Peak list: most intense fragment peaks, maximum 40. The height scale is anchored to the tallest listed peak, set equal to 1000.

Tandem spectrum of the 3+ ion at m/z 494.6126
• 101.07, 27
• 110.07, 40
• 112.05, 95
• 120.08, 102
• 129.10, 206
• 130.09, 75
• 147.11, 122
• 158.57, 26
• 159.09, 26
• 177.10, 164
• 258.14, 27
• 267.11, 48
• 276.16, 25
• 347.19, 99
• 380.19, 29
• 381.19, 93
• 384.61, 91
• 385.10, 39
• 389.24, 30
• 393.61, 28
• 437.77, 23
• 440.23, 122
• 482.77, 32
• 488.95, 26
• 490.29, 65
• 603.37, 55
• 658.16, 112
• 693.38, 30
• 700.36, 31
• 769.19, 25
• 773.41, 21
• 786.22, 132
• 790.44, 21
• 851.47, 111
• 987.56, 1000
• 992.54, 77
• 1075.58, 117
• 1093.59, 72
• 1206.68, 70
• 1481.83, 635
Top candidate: AKRHEAWITLEK
Reliability: 99%
Calculated monoisotopic mass: 1480.8150 Da
Precursor mass error: +0.6 ppm
Intensity explained: 46%
Bonds covered: 6 of 11
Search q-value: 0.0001
Protein match: Small ribosomal subunit protein bS1 (rpsA, P0AG69)
Position in protein: 89-100
Species: Escherichia coli
Stretches of unproven order: A1-A6
Assigned peaks:
110.07  immonium H
129.10  y1-H2O
130.09  y1-NH3
147.11  y1
159.09  immonium W
258.14  y2-H2O
276.16  y2
347.19  b6²⁺
389.24  y3
440.23  b7²⁺
488.95  p-NH3³⁺
490.29  y4
603.37  y5
693.38  b6
992.54  b8
1075.58  b9-H2O
1093.59  b9
1206.68  b10
1481.83  p

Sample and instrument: Sample species: Escherichia coli. Sample conditions: strain: chi1488 (minicell-producing); material: minicells (cell poles); extract: anti-GFP pull-down of MS2-GFP-bound RNA, on-bead tryptic digest. Proteins were digested with trypsin. Acquired on Q Exactive Plus. The peak lists were processed by MaxQuant, which moves fragments of known charge to their 1+ m/z.